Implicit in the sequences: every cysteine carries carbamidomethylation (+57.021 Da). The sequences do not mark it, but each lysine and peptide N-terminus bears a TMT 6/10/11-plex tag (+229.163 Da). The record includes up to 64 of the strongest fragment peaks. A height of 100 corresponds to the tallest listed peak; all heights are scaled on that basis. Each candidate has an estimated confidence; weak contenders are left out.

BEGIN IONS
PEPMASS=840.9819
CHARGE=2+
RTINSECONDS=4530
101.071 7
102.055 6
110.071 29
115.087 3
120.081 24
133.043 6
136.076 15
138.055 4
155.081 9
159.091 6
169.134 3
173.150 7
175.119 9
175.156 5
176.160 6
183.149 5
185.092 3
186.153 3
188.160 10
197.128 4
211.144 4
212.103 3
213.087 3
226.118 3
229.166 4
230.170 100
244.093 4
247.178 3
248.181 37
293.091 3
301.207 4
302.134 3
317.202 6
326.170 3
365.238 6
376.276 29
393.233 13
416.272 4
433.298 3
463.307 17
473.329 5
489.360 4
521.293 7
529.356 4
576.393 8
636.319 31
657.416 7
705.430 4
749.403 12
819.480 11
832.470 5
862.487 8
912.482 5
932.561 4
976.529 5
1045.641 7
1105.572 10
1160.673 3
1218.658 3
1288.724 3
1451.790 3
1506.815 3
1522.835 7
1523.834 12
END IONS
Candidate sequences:
1) YQDLINEISK - 99%
Modified residues: only the fixed ones; Mass error: -0.4 ppm; Share of listed intensity explained: 54%; Bond coverage: 9 of 9; Neutral mass: 1679.949 Da; Residues whose order the peaks leave open: none
Annotated peaks: 230.17 [whole tag], 636.32 [b3], 376.28 [y1], 463.31 [y2], 136.08 [immonium Y], 393.23 [b1], 749.40 [b4], 819.48 [y5], 1105.57 [b7], 576.39 [y3], 862.49 [b5], 101.07 [immonium Q], 1045.64 [y7], 521.29 [b2], 365.24 [a1], 102.06 [immonium E], 976.53 [b6], 832.47 [prec-17(2+)], 932.56 [y6], 705.43 [y4], 1160.67 [y8], 1218.66 [b8], 1288.72 [y9]

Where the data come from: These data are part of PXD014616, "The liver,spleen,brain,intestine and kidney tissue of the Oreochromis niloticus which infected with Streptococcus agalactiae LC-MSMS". The analysed material came from Oreochromis niloticus niloticus. Sample details: fraction: 10. The proteins underwent trypsin digestion. Spectra were acquired by HCD fragmentation; the instrument was Q Exactive.